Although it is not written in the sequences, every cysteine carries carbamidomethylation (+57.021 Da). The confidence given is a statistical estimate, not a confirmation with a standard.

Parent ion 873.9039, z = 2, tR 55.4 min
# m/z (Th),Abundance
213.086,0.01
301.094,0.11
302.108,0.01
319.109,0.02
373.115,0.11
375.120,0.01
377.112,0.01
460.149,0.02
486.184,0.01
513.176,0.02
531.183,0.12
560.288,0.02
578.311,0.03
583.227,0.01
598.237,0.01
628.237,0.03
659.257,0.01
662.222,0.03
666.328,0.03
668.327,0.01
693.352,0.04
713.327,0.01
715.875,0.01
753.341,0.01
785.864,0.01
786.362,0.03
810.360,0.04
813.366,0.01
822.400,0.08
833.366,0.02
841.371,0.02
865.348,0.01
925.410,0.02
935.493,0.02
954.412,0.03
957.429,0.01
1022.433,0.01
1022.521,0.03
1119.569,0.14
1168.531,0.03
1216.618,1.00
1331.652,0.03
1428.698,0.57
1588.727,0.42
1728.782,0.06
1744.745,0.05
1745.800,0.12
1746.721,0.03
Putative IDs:
- ASCPDPPSIENGDFIK (99%)
Modified residues: only the fixed ones; Elemental formula: C75H115N19O27S; Precursor mass error: +0.1 ppm; Matched intensity: 82%; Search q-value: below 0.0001
Labelled peaks: {"1216.618": "y11+", "1428.698": "y13+", "1588.727": "y14+", "1119.569": "y10+", "531.183": "b5+", "373.115": "int(CPD)", "301.094": "b3-H2O+", "822.400": "y7+", "693.352": "y6+", "628.237": "b6+", "1022.521": "y9+", "666.328": "y12++", "786.362": "y14-NH3++", "1331.652": "y12+", "319.109": "b3+", "935.493": "y8+", "560.288": "y10++", "925.410": "b9+", "513.176": "b5-H2O+", "460.149": "int(SCPD)", "785.864": "y14-H2O++", "213.086": "int(PD)"}

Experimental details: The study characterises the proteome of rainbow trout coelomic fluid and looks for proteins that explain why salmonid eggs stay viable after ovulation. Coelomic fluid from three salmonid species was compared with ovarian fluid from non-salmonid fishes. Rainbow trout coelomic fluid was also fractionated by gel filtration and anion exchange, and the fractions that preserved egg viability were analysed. The proteins were cleaved with trypsin. Instrument | timsTOF Pro.